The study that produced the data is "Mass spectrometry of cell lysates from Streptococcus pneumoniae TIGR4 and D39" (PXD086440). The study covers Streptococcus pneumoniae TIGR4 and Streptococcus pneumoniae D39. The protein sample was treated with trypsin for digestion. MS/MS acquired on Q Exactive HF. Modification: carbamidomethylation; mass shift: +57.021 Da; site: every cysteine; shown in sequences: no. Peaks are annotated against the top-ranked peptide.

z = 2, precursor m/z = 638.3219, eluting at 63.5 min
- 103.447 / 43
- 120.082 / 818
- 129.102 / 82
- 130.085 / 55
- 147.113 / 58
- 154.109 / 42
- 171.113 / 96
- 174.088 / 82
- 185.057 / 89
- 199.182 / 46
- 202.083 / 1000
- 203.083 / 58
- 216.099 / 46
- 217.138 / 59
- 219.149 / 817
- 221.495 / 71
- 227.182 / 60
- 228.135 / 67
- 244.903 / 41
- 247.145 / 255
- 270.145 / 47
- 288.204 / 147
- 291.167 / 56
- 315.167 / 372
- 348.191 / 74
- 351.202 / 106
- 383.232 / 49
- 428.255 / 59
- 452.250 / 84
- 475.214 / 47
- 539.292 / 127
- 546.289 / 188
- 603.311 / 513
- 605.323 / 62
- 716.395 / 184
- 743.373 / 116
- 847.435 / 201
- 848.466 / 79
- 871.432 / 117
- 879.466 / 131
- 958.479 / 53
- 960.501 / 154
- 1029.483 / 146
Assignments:
mz,ion
147.113,y1 +K
351.202,y3 +GF
452.250,y4 +T
743.373,y7 +GFS
871.432,y9 +GA
247.145,b2 +FV
129.102,y1-H2O
130.085,y1-NH3
219.149,a2
216.099,internal-ASG
120.082,imm(F)
Rank 1: FVASGAGFSTGFK
Match probability: 0.99
Mods: none; Molecular formula: C60H86N14O17; Calculated mass: 1274.6295 Da; Intensity explained: 37%; Backbone bonds with an ion: 6 of 12; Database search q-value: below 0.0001; Protein: Phospho-2-dehydro-3-deoxyheptonate aldolase (SPD_1511, A0A0H2ZQ82); Organism: Streptococcus pneumoniae; Precursor neutral mass: 1274.629 Da
Further peaks fit a co-eluting peptide: SNILMIGPTGSGK, 2+, precursor 637.84. Ions: b2 202.083, y3 291.167, b3 315.167, y4 348.191, y6 546.289, y7 603.311, y8 716.395, y9 847.435